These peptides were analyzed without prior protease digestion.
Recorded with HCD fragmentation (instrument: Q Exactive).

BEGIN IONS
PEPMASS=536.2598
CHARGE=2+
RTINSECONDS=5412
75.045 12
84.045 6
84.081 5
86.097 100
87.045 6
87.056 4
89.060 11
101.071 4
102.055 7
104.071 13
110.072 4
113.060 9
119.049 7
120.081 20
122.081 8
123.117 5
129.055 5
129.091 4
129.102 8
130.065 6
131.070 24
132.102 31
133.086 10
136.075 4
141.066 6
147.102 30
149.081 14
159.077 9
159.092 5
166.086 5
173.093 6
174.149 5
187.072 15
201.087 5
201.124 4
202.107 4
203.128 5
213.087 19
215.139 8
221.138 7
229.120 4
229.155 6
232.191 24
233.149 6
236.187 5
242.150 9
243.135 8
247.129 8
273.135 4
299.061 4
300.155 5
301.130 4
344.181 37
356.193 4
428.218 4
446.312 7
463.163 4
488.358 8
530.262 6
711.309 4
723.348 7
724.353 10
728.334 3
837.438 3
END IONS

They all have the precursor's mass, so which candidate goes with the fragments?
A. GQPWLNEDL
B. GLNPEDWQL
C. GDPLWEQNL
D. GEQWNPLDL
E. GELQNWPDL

E, sequence GELQNWPDL. A count of matched b and y ions gives 2 for A, 1 for B, 1 for C, 3 for D and 8 for E.

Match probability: 99%
What each peak is:
- 86.097: imm(L/I)
- 344.181: y(3)
- 132.102: y(1)
- 187.072: b(2)
- 159.077: a(2)
- 247.129: y(2)
- 102.055: imm(E)
- 530.262: y(4)
- 84.045: imm(E-H2O)
- 159.092: imm(W)
- 300.155: b(3)
- 428.218: b(4)
- 711.309: b(6)-NH3
- 101.071: imm(Q)
- 356.193: internal-LQN
- 229.120: y(2)-H2O
- 87.056: imm(N)
- 728.334: b(6)